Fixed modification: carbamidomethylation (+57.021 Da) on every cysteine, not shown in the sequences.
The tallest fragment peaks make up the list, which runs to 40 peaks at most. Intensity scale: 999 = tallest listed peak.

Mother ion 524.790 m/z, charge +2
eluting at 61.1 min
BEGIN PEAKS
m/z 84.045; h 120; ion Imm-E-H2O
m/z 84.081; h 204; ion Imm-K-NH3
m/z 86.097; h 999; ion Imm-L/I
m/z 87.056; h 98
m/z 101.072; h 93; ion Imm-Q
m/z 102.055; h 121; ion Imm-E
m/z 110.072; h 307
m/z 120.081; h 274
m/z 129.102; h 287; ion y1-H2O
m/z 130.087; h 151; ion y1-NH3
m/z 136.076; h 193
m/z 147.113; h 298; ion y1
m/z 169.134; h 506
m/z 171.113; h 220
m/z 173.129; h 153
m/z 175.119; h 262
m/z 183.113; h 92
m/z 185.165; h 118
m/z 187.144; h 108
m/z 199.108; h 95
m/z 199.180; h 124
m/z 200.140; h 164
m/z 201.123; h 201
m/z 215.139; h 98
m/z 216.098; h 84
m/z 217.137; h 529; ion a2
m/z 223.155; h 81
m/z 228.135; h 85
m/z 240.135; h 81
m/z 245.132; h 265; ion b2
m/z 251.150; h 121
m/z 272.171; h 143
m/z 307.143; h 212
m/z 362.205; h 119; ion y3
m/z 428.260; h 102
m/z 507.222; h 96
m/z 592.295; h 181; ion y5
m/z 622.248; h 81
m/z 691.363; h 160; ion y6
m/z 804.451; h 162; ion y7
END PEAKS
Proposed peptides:
1) LMIVTESQK, probability 99%
Molecular formula: C45H81N11O15S
Calculated mass: 1047.5634 Da
Bond coverage: 5 of 8
Precursor neutral mass: 1047.565 Da
Order not shown by the fragments: L1-M2, T5-E6, S7-Q8

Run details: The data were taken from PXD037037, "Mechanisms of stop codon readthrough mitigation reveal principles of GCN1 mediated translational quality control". Species in the dataset: Caenorhabditis elegans and Homo sapiens. Enzyme: trypsin. Setup: Q Exactive HF, HCD.